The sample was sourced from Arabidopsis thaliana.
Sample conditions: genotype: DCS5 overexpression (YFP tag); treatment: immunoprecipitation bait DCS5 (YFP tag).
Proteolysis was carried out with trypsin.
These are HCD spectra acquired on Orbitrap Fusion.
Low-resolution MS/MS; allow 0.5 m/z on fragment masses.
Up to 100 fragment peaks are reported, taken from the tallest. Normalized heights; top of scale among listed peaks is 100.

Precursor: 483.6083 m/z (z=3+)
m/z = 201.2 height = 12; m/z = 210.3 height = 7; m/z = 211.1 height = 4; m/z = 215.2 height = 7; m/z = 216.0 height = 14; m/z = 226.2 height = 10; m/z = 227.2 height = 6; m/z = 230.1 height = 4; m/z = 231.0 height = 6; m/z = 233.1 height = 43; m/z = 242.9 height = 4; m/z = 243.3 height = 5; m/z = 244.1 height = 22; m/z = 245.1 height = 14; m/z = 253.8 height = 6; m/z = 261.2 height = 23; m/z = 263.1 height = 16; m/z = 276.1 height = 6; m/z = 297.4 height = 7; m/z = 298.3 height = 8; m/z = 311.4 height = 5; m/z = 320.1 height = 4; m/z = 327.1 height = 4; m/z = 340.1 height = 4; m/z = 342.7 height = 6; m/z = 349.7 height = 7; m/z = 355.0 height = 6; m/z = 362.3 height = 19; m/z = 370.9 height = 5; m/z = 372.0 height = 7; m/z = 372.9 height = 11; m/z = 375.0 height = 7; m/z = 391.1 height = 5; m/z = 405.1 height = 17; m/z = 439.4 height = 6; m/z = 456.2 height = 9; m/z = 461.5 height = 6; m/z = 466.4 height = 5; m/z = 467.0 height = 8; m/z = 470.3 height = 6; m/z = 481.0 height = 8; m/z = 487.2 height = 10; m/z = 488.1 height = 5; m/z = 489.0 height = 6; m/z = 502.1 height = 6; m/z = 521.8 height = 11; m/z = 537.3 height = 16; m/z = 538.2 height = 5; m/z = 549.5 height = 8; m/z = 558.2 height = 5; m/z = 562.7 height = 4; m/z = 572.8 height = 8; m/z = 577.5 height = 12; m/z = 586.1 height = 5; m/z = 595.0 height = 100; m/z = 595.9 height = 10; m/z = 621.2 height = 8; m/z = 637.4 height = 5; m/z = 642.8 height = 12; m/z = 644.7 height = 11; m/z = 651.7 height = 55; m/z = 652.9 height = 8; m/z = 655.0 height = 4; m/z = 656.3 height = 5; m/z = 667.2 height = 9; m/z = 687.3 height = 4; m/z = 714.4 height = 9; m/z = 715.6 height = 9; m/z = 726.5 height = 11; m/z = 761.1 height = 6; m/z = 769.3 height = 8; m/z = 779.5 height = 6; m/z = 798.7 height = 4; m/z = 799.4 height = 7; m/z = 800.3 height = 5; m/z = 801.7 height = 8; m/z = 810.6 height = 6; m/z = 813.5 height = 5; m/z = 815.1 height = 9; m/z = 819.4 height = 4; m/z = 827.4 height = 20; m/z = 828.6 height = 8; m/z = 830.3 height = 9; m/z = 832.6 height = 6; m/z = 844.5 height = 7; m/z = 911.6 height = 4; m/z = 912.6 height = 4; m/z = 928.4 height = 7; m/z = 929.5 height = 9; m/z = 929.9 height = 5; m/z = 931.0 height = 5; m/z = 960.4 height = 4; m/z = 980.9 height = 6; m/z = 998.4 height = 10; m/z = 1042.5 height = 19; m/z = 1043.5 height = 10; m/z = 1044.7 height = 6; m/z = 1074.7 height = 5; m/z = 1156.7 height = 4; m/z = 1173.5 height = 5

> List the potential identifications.
FLDIIRDTITNK
Posterior probability: 99%

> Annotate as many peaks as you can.
362.3 y3 | 481.0 y8++ | 537.3 y9++ | 651.7 y11++ | 233.1 a2 | 244.1 y2-NH3 or b2-NH3 | 261.2 y2 or b2 | 595.0 y10++ or b10++

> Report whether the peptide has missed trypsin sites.
Uncut after R6; total 1.

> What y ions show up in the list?
y3, y8, y9 and y11.

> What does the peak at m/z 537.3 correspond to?
At m/z 537.3: y9++, corresponding to the last 9 residues (IIRDTITNK), charge 2+.